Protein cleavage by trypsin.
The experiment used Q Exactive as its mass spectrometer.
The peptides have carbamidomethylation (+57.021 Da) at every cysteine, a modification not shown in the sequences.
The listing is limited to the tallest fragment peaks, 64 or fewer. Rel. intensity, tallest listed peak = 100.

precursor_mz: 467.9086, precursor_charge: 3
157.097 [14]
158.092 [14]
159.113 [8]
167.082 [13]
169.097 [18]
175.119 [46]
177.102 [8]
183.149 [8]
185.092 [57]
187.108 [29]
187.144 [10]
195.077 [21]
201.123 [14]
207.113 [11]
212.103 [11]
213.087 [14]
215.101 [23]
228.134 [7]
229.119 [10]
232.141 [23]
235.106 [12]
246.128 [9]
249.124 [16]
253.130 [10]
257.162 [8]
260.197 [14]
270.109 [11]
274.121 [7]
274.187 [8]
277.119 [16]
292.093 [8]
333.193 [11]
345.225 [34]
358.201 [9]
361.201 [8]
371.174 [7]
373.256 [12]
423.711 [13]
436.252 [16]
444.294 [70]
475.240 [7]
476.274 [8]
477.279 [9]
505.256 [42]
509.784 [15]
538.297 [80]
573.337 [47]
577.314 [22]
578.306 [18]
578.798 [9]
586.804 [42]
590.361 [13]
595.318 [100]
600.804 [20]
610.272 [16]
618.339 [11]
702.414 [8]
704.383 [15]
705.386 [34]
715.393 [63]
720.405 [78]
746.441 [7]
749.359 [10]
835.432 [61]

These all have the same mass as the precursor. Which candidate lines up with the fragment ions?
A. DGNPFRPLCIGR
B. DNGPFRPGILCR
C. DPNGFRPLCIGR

Choice C, DPNGFRPLCIGR. How many b and y ions does each candidate match? 10 for A, 6 for B and 13 for C.

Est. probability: 99%
Assignments: y_1 (175.119); y_2 (232.141); y_3 (345.225); y_4 (505.256); y_4++ (253.130); y_5 (618.339); y_6 (715.393); y_6++ (358.201); y_7++ (436.252); y_8++ (509.784); y_9++ (538.297); y_10++ (595.318); b_2 (213.087); y_1-NH3 (158.092); y_10-NH3++ (586.804); b_2-H2O (195.077); a_2 (185.092); int PN (212.103); int LC-CO (246.128); int LC (274.121); int GFR (361.201); int PLC (371.174); int NGFR (475.240)